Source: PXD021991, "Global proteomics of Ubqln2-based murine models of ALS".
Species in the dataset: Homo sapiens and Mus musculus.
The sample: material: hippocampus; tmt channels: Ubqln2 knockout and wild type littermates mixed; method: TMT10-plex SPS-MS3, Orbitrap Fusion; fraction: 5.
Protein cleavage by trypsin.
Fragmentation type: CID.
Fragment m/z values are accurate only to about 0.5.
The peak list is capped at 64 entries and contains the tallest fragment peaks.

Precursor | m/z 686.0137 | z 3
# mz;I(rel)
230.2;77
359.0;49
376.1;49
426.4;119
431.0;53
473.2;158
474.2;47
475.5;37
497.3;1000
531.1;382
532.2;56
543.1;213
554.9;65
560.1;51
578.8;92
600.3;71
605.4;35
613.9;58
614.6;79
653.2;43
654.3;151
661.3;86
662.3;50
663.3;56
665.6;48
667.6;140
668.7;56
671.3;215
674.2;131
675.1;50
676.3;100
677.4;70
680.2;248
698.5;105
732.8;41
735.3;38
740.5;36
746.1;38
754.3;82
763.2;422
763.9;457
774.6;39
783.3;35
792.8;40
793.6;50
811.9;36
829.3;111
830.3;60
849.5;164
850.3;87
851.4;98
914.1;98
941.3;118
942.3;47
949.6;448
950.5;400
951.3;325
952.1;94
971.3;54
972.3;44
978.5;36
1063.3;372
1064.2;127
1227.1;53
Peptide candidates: no reliable match
Measured neutral mass: 2055.019 Da